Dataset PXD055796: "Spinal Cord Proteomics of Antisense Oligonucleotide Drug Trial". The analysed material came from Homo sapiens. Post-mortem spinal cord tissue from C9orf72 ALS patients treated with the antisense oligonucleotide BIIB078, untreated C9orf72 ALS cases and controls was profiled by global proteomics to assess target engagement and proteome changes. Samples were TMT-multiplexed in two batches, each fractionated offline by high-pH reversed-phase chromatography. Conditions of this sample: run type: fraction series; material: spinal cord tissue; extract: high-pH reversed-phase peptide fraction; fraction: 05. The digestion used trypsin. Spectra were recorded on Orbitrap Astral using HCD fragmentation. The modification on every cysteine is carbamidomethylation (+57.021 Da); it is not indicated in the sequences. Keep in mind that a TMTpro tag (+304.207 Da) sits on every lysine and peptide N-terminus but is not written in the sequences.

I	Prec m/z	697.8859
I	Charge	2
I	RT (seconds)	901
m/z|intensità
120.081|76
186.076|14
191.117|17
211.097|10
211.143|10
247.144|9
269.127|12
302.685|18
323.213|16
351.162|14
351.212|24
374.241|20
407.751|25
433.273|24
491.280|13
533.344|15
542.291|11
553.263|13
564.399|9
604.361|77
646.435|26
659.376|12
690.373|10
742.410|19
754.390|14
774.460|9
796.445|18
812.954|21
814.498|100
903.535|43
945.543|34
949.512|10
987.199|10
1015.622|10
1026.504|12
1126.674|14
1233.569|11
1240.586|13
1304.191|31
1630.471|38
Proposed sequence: EGLPLMVFAN
Confidence: 98%
Theoretical neutral mass: 1393.7600 Da | Bonds covered: 5 of 9 | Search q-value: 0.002 | From protein: Acetyl-CoA carboxylase 1 (ACACA, Q13085) | Specificity: one end was not made by the enzyme | Order not shown by the fragments: E1-G2, P4-L5, F8-N10
What each peak is: 814.50: b5, 604.36: b3, 120.08: imm F, 945.54: b6, 351.16: y3, 491.28: b2